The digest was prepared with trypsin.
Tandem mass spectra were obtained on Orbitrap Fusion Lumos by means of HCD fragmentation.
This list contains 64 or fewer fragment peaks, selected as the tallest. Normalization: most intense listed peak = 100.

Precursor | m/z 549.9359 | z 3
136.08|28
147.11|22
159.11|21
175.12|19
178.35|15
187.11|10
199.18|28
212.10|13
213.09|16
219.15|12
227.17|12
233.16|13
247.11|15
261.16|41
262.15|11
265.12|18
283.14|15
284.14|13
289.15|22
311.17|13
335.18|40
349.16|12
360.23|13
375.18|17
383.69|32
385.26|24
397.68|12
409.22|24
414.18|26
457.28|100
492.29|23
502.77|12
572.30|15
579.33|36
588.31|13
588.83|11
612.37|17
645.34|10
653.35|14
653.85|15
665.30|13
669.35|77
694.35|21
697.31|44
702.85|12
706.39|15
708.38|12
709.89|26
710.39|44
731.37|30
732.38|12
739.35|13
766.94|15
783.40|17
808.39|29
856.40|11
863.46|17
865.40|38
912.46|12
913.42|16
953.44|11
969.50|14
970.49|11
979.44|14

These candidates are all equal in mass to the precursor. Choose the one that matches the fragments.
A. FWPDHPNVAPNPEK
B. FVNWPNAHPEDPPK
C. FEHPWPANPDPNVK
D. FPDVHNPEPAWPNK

The answer is C.

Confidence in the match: confident
Marked peaks: y1 147.11, internal PAN 283.14, internal PNV 311.17, y6^2 335.18, b5^2 349.16, y3 360.23, y7-17^2 383.69, b6^2 397.68, b3 414.18, y4 457.28, y5 572.30, y6 669.35, b5 697.31, y7 783.40, b7 865.40, b8 979.44